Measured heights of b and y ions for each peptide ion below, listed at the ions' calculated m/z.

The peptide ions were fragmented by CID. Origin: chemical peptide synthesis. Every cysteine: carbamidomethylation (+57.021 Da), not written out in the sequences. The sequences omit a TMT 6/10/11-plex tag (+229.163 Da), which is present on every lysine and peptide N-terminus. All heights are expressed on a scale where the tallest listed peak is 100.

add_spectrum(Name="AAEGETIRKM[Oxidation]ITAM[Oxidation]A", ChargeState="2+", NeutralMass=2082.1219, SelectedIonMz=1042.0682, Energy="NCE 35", mz_array=[301.2073,372.2444,409.1751,501.2870,529.2956,558.3085,687.3511,698.8963,707.9246,781.4423,788.3987,791.9283,837.9843,856.4496,888.5081,891.9682,901.4828,924.0267,997.5444,1026.5525,1057.5840,1182.6536,1295.7377,1396.7854,1414.8418,1525.8280,1561.8772,1582.8494,1674.9613,1711.8920,1776.0090,1782.9291,1847.0461], intensity_array=[2,7,1,27,2,5,24,4,9,19,10,49,46,44,43,100,20,92,35,6,11,7,2,6,4,1,2,11,3,3,1,2,3], assignment=["b1","b2","y4","b3","b8^2","b4","b5","y10^2","b9^2","b10^2","b6","y12^2","b11^2","y13^2","b12^2","y14^2","b7","b13^2","b14^2","y7","b8","y8","y9","y10","b9","y11","b10","y12","b11","y13","b12","y14","b13"])

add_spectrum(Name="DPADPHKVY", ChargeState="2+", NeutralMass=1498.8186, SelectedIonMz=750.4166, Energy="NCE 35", mz_array=[345.1971,436.7632,513.2870,578.3217,610.3454,628.3140,638.4075,659.8796,775.4664,862.4257,872.5192,987.5461,1155.6360], intensity_array=[18,2,2,6,14,100,5,13,1,2,95,1,15], assignment=["b1","y5^2","b3","y8^2","b7^2","b4","y3","b8^2","y4","b6","y5","y6","y8"])

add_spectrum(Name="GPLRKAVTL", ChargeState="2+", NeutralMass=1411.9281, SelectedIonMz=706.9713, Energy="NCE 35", mz_array=[233.1496,287.1917,497.3285,505.8474,515.3527,541.3660,563.8791,590.9001,641.4240,653.4296,760.5130,916.6141,1081.7246,1126.7510,1180.7931], intensity_array=[1,5,9,13,2,56,6,100,82,8,12,4,3,7,4], assignment=["y2","b1","b3","b5^2","y7^2","b6^2","y8^2","b7^2","b8^2","b4","y5","y6","b6","y8","b7"])

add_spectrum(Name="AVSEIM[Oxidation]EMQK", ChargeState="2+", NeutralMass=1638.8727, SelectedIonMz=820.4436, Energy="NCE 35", mz_array=[301.2073,376.2757,400.2757,504.3343,616.3503,635.3748,729.4344,764.4174,1240.6115], intensity_array=[50,100,50,50,100,100,100,50,100], assignment=["b1","y1","b2","y2","b4","y3","b5","y4","y8"])

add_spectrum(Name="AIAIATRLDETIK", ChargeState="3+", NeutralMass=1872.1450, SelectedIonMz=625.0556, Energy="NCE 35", mz_array=[301.2073,376.2757,414.2914,463.8029,485.3285,489.3598,520.3449,552.3347,577.8584,590.4075,598.4125,602.8586,638.3771,642.3797,669.4497,692.9035,694.9192,719.4501,730.4377,749.4456,770.4974,786.9797,834.4770,947.5611,1154.7095], intensity_array=[12,27,10,17,15,14,4,2,100,28,18,17,5,22,15,5,10,58,26,8,4,32,12,10,2], assignment=["b1","y1","b2","b7^2","b3","y2","b8^2","y7^2","b9^2","y3","b4","y8^2","y9^2","b10^2","b5","b11^2","y10^2","y4","y11^2","b12^2","b6","y12^2","y5","y6","b9"])

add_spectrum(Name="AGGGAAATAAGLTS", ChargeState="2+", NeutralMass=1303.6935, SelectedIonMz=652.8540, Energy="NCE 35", mz_array=[448.2402,519.2773,543.3088,614.3459,620.3250,685.3831,786.4307,857.4678,928.5049,985.5264,1098.6105], intensity_array=[33,33,33,33,50,83,50,67,100,83,67], assignment=["y5","y6","b5","b6","y7","b7","b8","b9","b10","b11","b12"])

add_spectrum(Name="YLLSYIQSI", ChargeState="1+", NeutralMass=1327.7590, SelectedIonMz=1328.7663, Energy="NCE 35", mz_array=[393.2336,506.3176,619.4017,706.4337,823.4560,869.4970,936.5400,982.5811,1110.6396,1197.6716], intensity_array=[6,18,28,33,5,58,2,100,85,47], assignment=["b1","b2","b3","b4","y7","b5","y8","b6","b7","b8"])

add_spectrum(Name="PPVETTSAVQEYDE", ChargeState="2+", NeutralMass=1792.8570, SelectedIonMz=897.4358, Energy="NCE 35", mz_array=[263.0874,426.1507,523.3442,555.1933,652.3867,683.2519,753.4344,782.3203,853.3574,854.4821,940.3894,941.5141,1012.5513,1041.4371,1111.6196,1142.4847,1239.6782,1271.5273,1368.7208,1370.5958,1531.7842], intensity_array=[1,8,11,11,11,57,12,27,27,27,10,16,41,6,100,6,27,8,18,1,1], assignment=["y2","y3","b3","y4","b4","y5","b5","y6","y7","b6","y8","b7","b8","y9","b9","y10","b10","y11","b11","y12","b12"])

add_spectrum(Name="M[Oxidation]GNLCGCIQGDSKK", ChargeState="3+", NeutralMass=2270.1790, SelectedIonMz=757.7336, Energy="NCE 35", mz_array=[367.2704,376.2757,377.2056,468.2999,496.8107,548.2700,560.8400,617.3820,661.3541,697.3973,725.9080,733.5336,805.9234,820.5657,821.3847,862.4654,878.4062,919.4869,935.5926,948.4625,992.6141,1038.4368,1120.6726,1151.5209,1279.5795,1451.6279], intensity_array=[7,29,7,7,7,7,14,21,14,93,100,14,11,18,14,29,7,4,4,68,25,4,14,4,7,57], assignment=["y2^2","y1","b1","y4^2","y5^2","b3","y6^2","y7^2","b4","y8^2","y9^2","y2","y10^2","y3","b5","y11^2","b6","y12^2","y4","b13^2","y5","b7","y6","b8","b9","b11"])

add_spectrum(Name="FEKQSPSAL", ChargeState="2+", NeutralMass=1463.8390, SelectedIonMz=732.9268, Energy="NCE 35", mz_array=[377.2386,387.2238,474.2558,496.3025,506.2812,539.8185,588.3448,602.3144,631.8609,667.3795,863.5391,959.5723,991.5977,1078.6298,1088.6149,1175.6825], intensity_array=[8,10,3,35,21,75,6,2,100,79,9,20,14,24,11,1], assignment=["b1","y4","y5","b4^2","b2","b5^2","b6^2","y6","b7^2","b8^2","b3","y7","b4","b5","y8","b6"])

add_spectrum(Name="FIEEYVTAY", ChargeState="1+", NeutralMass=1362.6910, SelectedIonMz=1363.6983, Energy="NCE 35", mz_array=[490.3227,619.3653,748.4079,911.4712,1010.5396,1111.5873,1182.6244], intensity_array=[6,16,42,79,100,58,45], assignment=["b2","b3","b4","b5","b6","b7","b8"])